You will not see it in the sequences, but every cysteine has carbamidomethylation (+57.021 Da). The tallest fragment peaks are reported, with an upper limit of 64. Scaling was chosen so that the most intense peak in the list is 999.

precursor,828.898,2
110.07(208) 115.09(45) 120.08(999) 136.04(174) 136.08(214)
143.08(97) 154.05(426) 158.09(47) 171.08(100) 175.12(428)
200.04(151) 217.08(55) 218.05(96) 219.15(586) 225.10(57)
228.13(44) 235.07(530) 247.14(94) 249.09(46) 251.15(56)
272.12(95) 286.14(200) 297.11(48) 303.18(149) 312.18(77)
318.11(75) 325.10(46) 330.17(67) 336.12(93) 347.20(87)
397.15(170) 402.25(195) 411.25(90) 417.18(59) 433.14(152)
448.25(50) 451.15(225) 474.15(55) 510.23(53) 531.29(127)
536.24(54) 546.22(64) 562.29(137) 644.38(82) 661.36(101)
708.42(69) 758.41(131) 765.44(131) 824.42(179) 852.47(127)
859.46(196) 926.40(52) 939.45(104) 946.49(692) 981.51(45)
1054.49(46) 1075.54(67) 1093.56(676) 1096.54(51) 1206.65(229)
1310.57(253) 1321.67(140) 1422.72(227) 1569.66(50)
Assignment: SM(+15.99)TDLFSTNLEVQR (prob. 99%)
Chemical formula: C69H113N19O26S; Backbone bonds with an ion: 12 of 13; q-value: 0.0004; Precursor neutral mass: 1655.781 Da
Peak annotations:
| m/z | ion |
|---|---|
| 175.12 | y_1 +R |
| 303.18 | y_2 +Q |
| 402.25 | y_3 +V |
| 531.29 | y_4 +E |
| 644.38 | y_5 +L |
| 758.41 | y_6 +N |
| 859.46 | y_7 +T |
| 946.49 | y_8 +S |
| 1093.56 | y_9 +F |
| 1206.65 | y_10 +L |
| 1321.67 | y_11 +D |
| 1422.72 | y_12 +T |
| 235.07 | b_2 +SM(+15.99) |
| 336.12 | b_3 +T |
| 451.15 | b_4 +D |
| 158.09 | y_1-NH3 |
| 1075.54 | y_9-H2O |
| 171.08 | b_2-CH4SO |
| 272.12 | b_3-CH4SO |
| 318.11 | b_3-H2O |
| 433.14 | b_4-H2O |
| 217.08 | TD internal |
| 228.13 | NL internal |
| 249.09 | M(+15.99)T internal |
| 330.17 | TDL internal |
| 120.08 | F immonium |

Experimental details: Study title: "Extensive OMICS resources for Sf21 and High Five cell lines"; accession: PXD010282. The study's record names Spodoptera frugiperda and Trichoplusia ni. The sample: strain: Sf21; material: cells; extract: tryptic peptides, high pH reversed-phase prefractionated; method: MaxQuant Andromeda peak list, HCD FTMS. The digestion used trypsin. Where isotope peaks gave a fragment's charge, it was converted to its singly charged m/z.